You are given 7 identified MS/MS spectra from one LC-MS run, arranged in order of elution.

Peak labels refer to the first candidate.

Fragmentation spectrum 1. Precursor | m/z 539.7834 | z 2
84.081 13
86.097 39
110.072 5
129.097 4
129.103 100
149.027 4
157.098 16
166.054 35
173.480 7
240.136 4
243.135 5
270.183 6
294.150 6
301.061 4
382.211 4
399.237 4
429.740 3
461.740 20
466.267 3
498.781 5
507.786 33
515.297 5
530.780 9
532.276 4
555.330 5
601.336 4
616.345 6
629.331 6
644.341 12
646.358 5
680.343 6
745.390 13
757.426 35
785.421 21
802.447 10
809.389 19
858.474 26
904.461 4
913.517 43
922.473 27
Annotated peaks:
84.08 → imm K-NH3
86.10 → imm L/I
129.10 → a2
157.10 → b2
166.05 → y1
243.14 → int LE
270.18 → b3
294.15 → y2
399.24 → int LER
429.74 → y7-CH4SO 2+
461.74 → y7 2+
507.79 → prec-CH4SO 2+
515.30 → int RTEK
530.78 → prec-H2O 2+
555.33 → b5
616.35 → y5-CH4SO
680.34 → y5
745.39 → y6-CH4SO
757.43 → a7
785.42 → b7
809.39 → y6
858.47 → y7-CH4SO
904.46 → y7-H2O
913.52 → b8
922.47 → y7
Plausible peptides:
#1 GVLERTEKM[+15.9949]: 0.99
Theoretical neutral mass: 1077.5488 Da; Bond coverage: 6 of 8; Measured neutral mass: 1077.552 Da

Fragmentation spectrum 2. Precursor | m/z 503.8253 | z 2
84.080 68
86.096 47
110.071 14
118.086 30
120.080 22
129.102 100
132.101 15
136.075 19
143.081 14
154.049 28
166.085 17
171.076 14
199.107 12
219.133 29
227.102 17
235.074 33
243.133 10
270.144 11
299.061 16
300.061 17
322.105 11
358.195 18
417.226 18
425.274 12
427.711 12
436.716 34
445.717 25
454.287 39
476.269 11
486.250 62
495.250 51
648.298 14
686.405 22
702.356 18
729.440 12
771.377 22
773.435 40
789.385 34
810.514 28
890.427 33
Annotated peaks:
84.08 → imm K-NH3
86.10 → imm L/I
132.10 → y1
425.27 → y4
454.29 → y8 2+
810.51 → y7
Plausible peptides:
#1 VPTKRPPVL: 0.90
Theoretical neutral mass: 1005.6335 Da; Bond coverage: 4 of 8; Measured neutral mass: 1005.636 Da
Likely co-fragmented peptide: SM[+15.9949]SPIKETV [z=2] - y1 118.09, y2 219.13, b2 235.07, b3 322.11, y4 476.27, y6 686.41, y7 773.44, b7 789.39, b8 890.43

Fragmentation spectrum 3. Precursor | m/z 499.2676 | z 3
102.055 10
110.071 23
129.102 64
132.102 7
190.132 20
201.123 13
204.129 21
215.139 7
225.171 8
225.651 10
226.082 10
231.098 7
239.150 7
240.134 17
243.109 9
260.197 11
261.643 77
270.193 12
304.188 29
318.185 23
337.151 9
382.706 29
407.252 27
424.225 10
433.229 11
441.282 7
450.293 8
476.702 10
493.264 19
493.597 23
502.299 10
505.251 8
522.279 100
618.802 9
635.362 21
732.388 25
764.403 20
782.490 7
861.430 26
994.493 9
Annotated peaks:
102.06 → imm E
110.07 → imm H
132.10 → y1
204.13 → b3 2+
231.10 → int ET
243.11 → int NQ
260.20 → y2
261.64 → b4 2+
270.19 → b2
318.19 → b5 2+
382.71 → b6 2+
407.25 → b3
424.23 → b7-H2O 2+
433.23 → b7 2+
493.26 → prec-H2O 3+
493.60 → prec-NH3 3+
502.30 → y4
505.25 → b4-NH3
522.28 → b4
618.80 → b10 2+
635.36 → b5
732.39 → y6
764.40 → b6
861.43 → y7
994.49 → b8
Plausible peptides:
#1 RLHDIETENQKL: 0.99
Theoretical neutral mass: 1494.7791 Da; Bond coverage: 9 of 11; Measured neutral mass: 1494.781 Da

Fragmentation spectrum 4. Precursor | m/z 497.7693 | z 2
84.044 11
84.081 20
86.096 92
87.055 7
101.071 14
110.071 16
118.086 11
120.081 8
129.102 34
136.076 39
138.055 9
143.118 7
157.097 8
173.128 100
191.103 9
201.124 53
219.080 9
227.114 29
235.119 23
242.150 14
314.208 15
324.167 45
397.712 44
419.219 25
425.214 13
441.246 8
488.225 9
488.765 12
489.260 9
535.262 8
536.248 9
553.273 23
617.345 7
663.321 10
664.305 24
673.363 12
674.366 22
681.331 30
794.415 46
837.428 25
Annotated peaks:
84.04 → imm Q-NH3
86.10 → imm L/I
101.07 → imm Q
110.07 → imm H
173.13 → a2
201.12 → b2
227.11 → y2
235.12 → int PH
242.15 → int LQ
314.21 → b3
324.17 → y3
397.71 → y7 2+
425.21 → y4
488.77 → prec-H2O 2+
489.26 → prec-NH3 2+
535.26 → y5-H2O
536.25 → y5-NH3
553.27 → y5
663.32 → y6-H2O
664.31 → y6-NH3
681.33 → y6
794.42 → y7
Plausible peptides:
#1 SLLQQTPHA: 0.99
Theoretical neutral mass: 993.5243 Da; Bond coverage: 6 of 8; Measured neutral mass: 993.524 Da

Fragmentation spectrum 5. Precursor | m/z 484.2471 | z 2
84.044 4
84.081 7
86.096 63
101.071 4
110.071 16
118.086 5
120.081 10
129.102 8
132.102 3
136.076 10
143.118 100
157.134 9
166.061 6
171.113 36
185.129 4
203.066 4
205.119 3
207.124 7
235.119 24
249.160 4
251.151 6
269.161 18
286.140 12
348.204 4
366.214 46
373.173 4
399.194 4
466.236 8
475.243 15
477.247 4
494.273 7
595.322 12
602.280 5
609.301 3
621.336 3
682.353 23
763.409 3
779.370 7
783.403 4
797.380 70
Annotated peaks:
84.04 → imm Q-NH3
86.10 → imm L/I
101.07 → imm Q
110.07 → imm H
132.10 → y1
143.12 → a2
171.11 → b2
203.07 → int DS
207.12 → int PH-CO
235.12 → int PH
251.15 → y2-H2O
269.16 → y2
286.14 → b3
348.20 → y3-H2O
366.21 → y3
373.17 → b4
399.19 → y7 2+
475.24 → prec-H2O 2+
477.25 → y4-NH3
494.27 → y4
595.32 → y5
602.28 → b6
682.35 → y6
779.37 → y7-H2O
797.38 → y7
Plausible peptides:
#1 GLDSTQPHL: 0.99
Theoretical neutral mass: 966.4771 Da; Bond coverage: 7 of 8; Measured neutral mass: 966.480 Da

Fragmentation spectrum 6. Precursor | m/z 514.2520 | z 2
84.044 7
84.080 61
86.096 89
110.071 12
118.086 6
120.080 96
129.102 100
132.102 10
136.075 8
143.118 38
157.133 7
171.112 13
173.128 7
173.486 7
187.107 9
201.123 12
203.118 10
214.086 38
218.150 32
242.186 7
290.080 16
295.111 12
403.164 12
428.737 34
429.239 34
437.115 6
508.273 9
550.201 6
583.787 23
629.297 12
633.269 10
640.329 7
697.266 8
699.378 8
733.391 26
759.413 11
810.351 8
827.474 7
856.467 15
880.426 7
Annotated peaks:
84.08 → imm K-NH3
86.10 → imm L/I
120.08 → imm F
201.12 → y2-NH3
218.15 → y2
290.08 → int CDA
295.11 → b2
403.16 → int CDAL
437.12 → int M[+15.9949]CDA
633.27 → b6-CH4SO
697.27 → b6
733.39 → y7
810.35 → b7
880.43 → y8
Plausible peptides:
#1 FM[+15.9949]CDALIKA: 0.99
Theoretical neutral mass: 1026.4878 Da; Bond coverage: 4 of 8; Measured neutral mass: 1026.489 Da

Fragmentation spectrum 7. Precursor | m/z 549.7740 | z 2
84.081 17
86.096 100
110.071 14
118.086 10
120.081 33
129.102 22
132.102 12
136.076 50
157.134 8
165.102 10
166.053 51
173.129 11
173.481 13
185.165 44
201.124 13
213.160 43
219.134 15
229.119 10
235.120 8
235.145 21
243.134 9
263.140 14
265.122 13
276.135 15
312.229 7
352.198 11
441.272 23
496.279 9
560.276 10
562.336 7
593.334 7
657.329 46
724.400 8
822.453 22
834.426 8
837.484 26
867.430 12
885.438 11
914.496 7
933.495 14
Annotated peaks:
86.10 → imm L/I
136.08 → imm Y
166.05 → y1
185.17 → a2
201.12 → y2-CH4SO
213.16 → b2
235.15 → int YV-CO
243.13 → int LE
263.14 → int YV
265.12 → y2
834.43 → b7
933.50 → b8
Plausible peptides:
#1 VLLEESYVM[+15.9949]: 0.90
Theoretical neutral mass: 1097.5315 Da; Bond coverage: 3 of 8; Measured neutral mass: 1097.533 Da

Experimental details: The sample comes from Homo sapiens. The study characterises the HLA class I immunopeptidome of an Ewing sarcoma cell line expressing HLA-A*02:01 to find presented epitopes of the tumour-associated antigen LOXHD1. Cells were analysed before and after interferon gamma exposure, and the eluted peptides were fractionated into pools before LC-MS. Protease digestion: not performed. Acquired on Orbitrap Fusion with HCD.